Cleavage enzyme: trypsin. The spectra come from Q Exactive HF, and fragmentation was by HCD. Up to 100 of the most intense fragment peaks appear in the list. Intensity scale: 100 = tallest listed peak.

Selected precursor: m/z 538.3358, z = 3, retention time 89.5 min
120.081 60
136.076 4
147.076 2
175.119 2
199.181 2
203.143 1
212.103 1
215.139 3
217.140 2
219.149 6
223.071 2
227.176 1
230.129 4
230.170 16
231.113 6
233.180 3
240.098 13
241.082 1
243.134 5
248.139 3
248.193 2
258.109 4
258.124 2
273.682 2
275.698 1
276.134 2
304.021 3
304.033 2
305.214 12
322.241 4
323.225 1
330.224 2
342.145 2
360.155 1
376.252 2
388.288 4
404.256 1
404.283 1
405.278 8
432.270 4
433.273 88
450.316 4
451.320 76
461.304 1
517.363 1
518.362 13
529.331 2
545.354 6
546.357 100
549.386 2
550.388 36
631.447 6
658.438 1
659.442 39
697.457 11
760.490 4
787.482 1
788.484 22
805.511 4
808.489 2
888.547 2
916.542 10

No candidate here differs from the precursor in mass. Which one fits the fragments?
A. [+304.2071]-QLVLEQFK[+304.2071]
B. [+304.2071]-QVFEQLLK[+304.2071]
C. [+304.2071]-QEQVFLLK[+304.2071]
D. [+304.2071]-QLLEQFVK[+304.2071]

The answer is D. Tally of matched b and y ions: 3 for A, 2 for B, 2 for C and 9 for D.

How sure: secure
What each peak is:
ion	m/z
imm. F	120.081
LL-CO internal	199.181
LE-CO internal	215.139
LL internal	227.176
EQ-H2O internal	240.098
LE internal	243.134
QF-CO internal	248.139
EQ internal	258.109
y2^2	275.698
QF internal	276.134
intact tag	305.214
a1	405.278
b1	433.273
y1	451.320
a2	518.362
b2-NH3	529.331
b2	546.357
y2	550.388
a3	631.447
b3	659.442
y3	697.457
a4	760.490
b4	788.484
y4-NH3	808.489
a5	888.547
b5	916.542